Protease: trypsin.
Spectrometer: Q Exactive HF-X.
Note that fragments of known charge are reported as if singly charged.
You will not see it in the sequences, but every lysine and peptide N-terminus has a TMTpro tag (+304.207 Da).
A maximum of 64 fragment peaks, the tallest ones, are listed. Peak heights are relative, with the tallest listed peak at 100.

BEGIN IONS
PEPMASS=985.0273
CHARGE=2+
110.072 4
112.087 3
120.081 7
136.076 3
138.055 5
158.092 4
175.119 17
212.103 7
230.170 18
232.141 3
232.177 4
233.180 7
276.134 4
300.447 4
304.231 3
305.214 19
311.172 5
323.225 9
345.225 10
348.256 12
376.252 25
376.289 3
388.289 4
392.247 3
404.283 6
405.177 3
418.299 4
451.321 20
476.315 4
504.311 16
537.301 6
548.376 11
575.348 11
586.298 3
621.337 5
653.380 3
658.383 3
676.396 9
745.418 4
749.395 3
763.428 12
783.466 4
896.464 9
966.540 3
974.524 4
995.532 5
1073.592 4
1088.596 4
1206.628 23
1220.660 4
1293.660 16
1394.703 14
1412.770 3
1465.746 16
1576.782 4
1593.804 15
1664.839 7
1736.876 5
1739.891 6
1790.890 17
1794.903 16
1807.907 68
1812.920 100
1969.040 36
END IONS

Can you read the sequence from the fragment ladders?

For the precursor at m/z 985.0273 in charge state 2+, the neutral mass is 1968.040 Da.

The y series goes from the C-terminus, and its starting value is water plus a proton (19.018):
y1 175.119: +156.101 = R
y2 232.141: +57.022 = G
y3 345.225: +113.084 = L/I
y5 621.337: +276.112 = tentatively E + F, order unknown
y6 749.395: +128.058 = Q
y7 896.464: +147.069 = F
y8 995.532: +99.068 = V
y10 1206.628: +211.096 = tentatively N + P, order unknown
y11 1293.660: +87.032 = S
y12 1394.703: +101.043 = T
y13 1465.746: +71.043 = A
y14 1593.804: +128.058 = Q
How far from the last y ion to MH+? 375.24 = A with the terminal +304.21

b series, read from the N-terminus, beginning at a proton (1.007):
b1 376.252: +375.245 = A with the terminal +304.21
b2 504.311: +128.059 = Q
b3 575.348: +71.037 = A
b4 676.396: +101.048 = T
b5 763.428: +87.032 = S
b7 974.524: +211.096 = tentatively N + P, order unknown
b8 1073.592: +99.068 = V
b9 1220.660: +147.068 = F

What the steps support is AQATS[211.096]VFQ[276.112]LGR; they leave the rest open. Leu and Ile weigh the same, so both are written L.

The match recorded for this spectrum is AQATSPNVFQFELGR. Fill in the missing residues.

211.096: PN, 211.096 by calculation
276.112: FE, 276.111 by calculation
The peptide's calculated mass is 1968.039 Da.

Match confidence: 99%
Marked peaks: 1969.040 prec+, 376.252 b1+, 1206.628 y10+, 305.214 intact tag, 175.119 y1+, 504.311 b2+, 1465.746 y13+, 1293.660 y11+, 1593.804 y14+, 1394.703 y12+, 763.428 b5+, 348.256 a1+, 575.348 b3+, 345.225 y3+, 896.464 y7+, 676.396 b4+, 120.081 imm. F, 621.337 y5+, 995.532 y8+, 311.172 int(PNV), 1073.592 b8+, 974.524 b7+, 158.092 y1-NH3+, 1220.660 b9+, 745.418 b5-H2O+, 476.315 a2+, 1576.782 y14-NH3+, 112.087 imm. R-NH3, 749.395 y6+, 232.141 y2+, 658.383 b4-H2O+, 405.177 int(QFE), 586.298 int(PNVFQ)